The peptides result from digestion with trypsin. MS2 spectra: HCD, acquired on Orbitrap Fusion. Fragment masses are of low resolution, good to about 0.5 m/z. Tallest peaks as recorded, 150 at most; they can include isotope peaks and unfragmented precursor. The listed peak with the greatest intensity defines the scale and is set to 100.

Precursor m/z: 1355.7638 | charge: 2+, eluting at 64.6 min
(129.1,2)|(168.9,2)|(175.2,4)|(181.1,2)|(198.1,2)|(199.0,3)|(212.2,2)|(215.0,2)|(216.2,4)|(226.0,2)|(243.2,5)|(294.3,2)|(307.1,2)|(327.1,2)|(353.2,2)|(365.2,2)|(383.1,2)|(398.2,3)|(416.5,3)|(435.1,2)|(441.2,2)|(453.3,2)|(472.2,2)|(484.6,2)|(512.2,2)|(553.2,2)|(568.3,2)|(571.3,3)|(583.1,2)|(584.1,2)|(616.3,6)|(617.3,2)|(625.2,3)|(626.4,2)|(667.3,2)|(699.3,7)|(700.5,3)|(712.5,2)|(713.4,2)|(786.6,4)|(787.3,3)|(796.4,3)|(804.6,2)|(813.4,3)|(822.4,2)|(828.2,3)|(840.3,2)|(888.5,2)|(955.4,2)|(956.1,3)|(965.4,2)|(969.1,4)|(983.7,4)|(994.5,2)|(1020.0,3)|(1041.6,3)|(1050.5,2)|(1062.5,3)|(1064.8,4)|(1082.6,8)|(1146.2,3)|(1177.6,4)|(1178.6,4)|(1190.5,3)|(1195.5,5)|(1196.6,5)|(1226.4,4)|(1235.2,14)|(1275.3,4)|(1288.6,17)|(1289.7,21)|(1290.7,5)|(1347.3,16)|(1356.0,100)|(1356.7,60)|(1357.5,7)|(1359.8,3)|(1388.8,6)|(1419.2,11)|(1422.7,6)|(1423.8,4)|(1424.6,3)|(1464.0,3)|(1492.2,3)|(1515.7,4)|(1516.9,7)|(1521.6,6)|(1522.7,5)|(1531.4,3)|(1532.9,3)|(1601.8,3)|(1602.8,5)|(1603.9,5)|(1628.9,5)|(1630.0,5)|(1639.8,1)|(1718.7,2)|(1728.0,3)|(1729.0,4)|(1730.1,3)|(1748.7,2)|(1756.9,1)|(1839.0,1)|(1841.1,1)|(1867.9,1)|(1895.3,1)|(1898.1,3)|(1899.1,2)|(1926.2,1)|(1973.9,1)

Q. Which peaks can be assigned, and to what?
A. y1 +R 175.2; y3 +KI 416.5; y6 +PGE 699.3; y7 +S 786.6; y9 +YL 1062.5; y11 +PE 1288.6; y13 +QV 1515.7; y14 +I 1628.9; y15 +V 1728.0; y16 +L 1841.1; y17 +G 1898.1; b2 +NK 243.2; b5 +PAT 512.2; b6 +L 625.2; b7 +S 712.5; b8 +T 813.4; b10 +GL 983.7; b11 +V 1082.6; b14 +IQV 1422.7; y3-H2O 398.2; y24-H2O++ 1289.7; b2-NH3 226.0; b8-NH3 796.4; b10-H2O 965.4; a2 215.0; a4 383.1; y6 13C 700.5; b14 13C 1423.8; y14 13C 1630.0; y15 13C 1729.0; y17 13C 1899.1

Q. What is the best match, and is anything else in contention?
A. NKPATLSTGLVIQVPEYLSPGEKIR (very high, 99%)

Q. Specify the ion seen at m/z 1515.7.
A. What appears at m/z 1515.7 is y13, namely the last 13 residues (QVPEYLSPGEKIR), charge 1+.

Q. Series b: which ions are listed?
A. b2, b5, b6, b7, b8, b10, b11 and b14.

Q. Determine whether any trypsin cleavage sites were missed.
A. 1 in total, after K23.